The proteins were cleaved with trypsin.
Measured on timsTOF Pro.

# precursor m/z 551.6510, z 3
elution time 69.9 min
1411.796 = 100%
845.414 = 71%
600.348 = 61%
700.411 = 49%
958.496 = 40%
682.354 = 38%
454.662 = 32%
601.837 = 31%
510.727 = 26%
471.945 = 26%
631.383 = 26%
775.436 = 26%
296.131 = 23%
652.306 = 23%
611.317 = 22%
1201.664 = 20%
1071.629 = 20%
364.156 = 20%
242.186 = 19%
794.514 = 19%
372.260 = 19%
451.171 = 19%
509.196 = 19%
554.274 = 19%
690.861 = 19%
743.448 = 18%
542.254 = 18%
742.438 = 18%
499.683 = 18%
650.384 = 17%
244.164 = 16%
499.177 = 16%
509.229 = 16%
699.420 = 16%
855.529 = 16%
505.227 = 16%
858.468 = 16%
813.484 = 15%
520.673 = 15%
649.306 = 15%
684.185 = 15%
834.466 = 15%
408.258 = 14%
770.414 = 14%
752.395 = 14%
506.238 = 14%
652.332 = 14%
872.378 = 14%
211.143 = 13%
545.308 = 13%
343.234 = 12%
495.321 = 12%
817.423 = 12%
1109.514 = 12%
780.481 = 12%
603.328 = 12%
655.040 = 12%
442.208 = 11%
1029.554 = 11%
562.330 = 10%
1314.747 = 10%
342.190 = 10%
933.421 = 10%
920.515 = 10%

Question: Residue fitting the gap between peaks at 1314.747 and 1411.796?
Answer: Subtraction gives 97.049, which matches the residue mass of proline (P) (97.053).

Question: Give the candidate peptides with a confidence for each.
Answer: LQPLMQSLQELKPK
Probability correct: 0.99

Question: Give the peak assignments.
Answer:
1411.796,y12
1201.664,y10
372.260,y3
742.438,y6
244.164,y2
855.529,y7
1314.747,y11

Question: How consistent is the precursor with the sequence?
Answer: The expected m/z is 551.6516, making the error -1.2 ppm.